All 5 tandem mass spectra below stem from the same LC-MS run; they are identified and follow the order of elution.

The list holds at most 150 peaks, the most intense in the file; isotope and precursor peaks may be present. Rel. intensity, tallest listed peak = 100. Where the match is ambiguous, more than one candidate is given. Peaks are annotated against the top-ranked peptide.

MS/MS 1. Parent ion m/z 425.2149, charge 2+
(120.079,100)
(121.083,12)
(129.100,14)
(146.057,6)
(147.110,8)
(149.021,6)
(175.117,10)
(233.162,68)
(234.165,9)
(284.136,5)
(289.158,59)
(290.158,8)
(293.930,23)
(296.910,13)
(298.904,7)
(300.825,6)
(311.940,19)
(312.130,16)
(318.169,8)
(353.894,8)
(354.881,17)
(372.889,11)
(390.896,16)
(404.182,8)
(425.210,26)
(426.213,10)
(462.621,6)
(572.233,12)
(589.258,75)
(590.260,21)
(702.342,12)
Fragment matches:
m/z 175.117: y1
m/z 289.158: y2
m/z 404.182: y3
m/z 589.258: y5
m/z 702.342: y6
m/z 572.233: y5-NH3
m/z 233.162: a2
m/z 425.210: p++
m/z 120.079: immonium F
m/z 121.083: immonium F isotope
m/z 234.165: a2 isotope
m/z 290.158: y2 isotope
m/z 590.260: y5 isotope
Interpretation: FINADNR - secure
Modifications: none
Formula: C36H56N12O12
Precursor error: +1.4 ppm
Measured neutral mass: 848.415 Da

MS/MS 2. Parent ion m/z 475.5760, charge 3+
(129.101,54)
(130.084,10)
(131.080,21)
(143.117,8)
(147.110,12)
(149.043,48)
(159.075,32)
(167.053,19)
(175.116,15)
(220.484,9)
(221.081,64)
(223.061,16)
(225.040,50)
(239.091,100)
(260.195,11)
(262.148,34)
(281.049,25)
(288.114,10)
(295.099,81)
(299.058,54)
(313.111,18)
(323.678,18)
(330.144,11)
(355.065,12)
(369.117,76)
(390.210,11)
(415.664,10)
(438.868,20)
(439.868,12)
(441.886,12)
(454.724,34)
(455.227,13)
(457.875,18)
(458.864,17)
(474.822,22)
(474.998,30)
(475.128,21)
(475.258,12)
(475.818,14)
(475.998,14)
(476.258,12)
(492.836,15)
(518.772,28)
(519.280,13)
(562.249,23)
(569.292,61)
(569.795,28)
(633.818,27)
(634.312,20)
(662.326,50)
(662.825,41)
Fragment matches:
m/z 175.116: y1
m/z 262.148: y2
m/z 323.678: y5++
m/z 454.724: y7++
m/z 518.772: y8++
m/z 569.292: y9++
m/z 633.818: y10++
m/z 662.326: y11++
m/z 441.886: y11+++
m/z 159.075: b2
m/z 288.114: b3
m/z 131.080: a2
m/z 455.227: y7++ isotope
m/z 569.795: y9++ isotope
m/z 662.825: y11++ isotope
Interpretation: TGETKFDRVESR - secure
Modifications: none
Formula: C59H97N19O22
Precursor error: +0.4 ppm
Measured neutral mass: 1423.706 Da

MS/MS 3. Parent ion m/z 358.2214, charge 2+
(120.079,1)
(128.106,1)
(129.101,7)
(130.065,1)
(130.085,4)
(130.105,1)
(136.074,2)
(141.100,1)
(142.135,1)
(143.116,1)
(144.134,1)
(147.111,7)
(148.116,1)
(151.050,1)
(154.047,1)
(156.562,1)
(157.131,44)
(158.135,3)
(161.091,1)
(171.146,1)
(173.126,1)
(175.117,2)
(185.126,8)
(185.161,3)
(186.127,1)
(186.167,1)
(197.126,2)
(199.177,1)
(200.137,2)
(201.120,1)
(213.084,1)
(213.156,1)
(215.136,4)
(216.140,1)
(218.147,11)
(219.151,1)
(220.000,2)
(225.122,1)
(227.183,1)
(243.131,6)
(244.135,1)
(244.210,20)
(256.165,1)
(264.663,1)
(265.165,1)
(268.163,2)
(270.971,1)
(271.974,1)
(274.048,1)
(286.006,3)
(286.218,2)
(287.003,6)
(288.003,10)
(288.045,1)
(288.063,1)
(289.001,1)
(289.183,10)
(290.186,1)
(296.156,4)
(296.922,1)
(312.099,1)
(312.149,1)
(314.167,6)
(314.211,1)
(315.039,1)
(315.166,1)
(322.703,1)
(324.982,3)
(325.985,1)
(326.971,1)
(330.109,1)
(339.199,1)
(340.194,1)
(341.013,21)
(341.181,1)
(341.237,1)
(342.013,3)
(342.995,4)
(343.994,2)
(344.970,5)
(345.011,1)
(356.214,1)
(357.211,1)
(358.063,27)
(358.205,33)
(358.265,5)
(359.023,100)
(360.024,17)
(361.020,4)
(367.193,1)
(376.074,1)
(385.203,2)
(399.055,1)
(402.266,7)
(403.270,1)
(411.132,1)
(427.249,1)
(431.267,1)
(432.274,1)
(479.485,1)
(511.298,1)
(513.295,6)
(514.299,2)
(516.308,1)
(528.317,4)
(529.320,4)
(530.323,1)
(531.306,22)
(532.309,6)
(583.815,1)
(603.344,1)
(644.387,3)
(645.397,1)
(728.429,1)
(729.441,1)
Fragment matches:
m/z 147.111: y1
m/z 218.147: y2
m/z 289.183: y3
m/z 402.266: y4
m/z 531.306: y5
m/z 644.387: y6
m/z 185.126: b2
m/z 314.167: b3
m/z 427.249: b4
m/z 129.101: y1-H2O
m/z 130.085: y1-NH3
m/z 200.137: y2-H2O
m/z 201.120: y2-NH3
m/z 513.295: y5-H2O
m/z 296.156: b3-H2O
m/z 157.131: a2
m/z 215.136: internal-IE-CO
m/z 225.122: internal-IE-H2O
m/z 243.131: internal-IE
m/z 356.214: internal-IEL
m/z 385.203: internal-ELAA
m/z 130.105: y1-H2O isotope
m/z 148.116: y1 isotope
m/z 158.135: a2 isotope
m/z 186.127: b2 isotope
m/z 216.140: internal-IE-CO isotope
m/z 219.151: y2 isotope
m/z 244.135: internal-IE isotope
m/z 290.186: y3 isotope
m/z 403.270: y4 isotope
m/z 514.299: y5-H2O isotope
m/z 532.309: y5 isotope
Interpretation: AIELAAK - secure
Modifications: none
Formula: C32H58N8O10
Precursor error: +0.9 ppm
Measured neutral mass: 714.428 Da

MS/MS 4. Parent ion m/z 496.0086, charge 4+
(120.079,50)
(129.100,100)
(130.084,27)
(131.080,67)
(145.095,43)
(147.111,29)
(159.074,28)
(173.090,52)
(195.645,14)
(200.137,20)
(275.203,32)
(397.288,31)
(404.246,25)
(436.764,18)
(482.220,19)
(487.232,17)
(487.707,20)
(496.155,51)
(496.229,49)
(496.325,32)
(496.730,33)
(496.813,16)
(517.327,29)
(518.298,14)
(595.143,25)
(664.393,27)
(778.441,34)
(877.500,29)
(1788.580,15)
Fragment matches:
m/z 147.111: y1
m/z 275.203: y2
m/z 404.246: y3
m/z 517.327: y4
m/z 664.393: y5
m/z 778.441: y6
m/z 877.500: y7
m/z 173.090: b2
m/z 129.100: y1-H2O
m/z 130.084: y1-NH3
m/z 145.095: a2
m/z 131.080: internal-SA-CO
m/z 159.074: internal-SA
m/z 120.079: immonium F
Interpretation: ATSAGMKEQEAVNFLEKK - probable
Modifications: none
Formula: C85H141N23O29S
Precursor error: +3.4 ppm
Measured neutral mass: 1980.005 Da

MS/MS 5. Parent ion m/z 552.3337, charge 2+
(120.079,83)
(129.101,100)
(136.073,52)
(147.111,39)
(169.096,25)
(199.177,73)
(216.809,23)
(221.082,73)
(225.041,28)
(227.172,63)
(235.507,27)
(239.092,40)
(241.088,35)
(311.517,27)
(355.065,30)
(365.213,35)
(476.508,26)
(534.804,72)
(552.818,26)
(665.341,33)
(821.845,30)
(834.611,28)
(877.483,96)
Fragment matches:
m/z 147.111: y1
m/z 365.213: y3
m/z 665.341: y5
m/z 877.483: y7
m/z 227.172: b2
m/z 129.101: y1-H2O
m/z 199.177: a2
m/z 120.079: immonium F
m/z 136.073: immonium Y
Interpretation: LILVYHFAK - secure
Modifications: none
Formula: C56H86N12O11
Precursor error: -1.0 ppm
Measured neutral mass: 1102.653 Da

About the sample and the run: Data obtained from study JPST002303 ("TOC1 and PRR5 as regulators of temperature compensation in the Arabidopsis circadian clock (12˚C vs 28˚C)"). The sample was taken from Arabidopsis thaliana. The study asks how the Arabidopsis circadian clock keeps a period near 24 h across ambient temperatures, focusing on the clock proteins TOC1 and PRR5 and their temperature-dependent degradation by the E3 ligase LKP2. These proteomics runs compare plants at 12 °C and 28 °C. Proteolytic enzyme: trypsin. Mass spectrometer: Orbitrap Exploris 480. Fragmentation method: HCD.